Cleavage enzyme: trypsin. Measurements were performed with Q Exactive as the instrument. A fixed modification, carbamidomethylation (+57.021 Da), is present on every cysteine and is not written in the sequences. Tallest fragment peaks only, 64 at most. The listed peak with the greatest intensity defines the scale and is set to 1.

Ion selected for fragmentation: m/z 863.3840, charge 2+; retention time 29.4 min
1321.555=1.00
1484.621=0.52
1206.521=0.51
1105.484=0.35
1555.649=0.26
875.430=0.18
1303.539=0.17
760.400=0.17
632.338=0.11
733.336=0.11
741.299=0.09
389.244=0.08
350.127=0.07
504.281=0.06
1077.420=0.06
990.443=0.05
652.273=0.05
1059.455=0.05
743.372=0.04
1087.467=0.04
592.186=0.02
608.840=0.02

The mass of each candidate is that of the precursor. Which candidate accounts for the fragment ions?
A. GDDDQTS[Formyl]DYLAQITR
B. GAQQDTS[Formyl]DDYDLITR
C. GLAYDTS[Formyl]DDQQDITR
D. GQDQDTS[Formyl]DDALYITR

The answer is C. b and y ions matched to peaks: 1 for A, 1 for B, 11 for C and 1 for D.

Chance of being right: 90%
Interpreted peaks:
- y_11, 1321.555
- y_12, 1484.621
- y_10, 1206.521
- y_9, 1105.484
- y_13, 1555.649
- y_7, 875.430
- y_11-H2O, 1303.539
- y_6, 760.400
- y_5, 632.338
- y_3, 389.244
- y_4, 504.281
- b_10-NH3, 1077.420
- y_8, 990.443
- y_11-H2O^2, 652.273
- y_6-NH3, 743.372
- y_9-H2O, 1087.467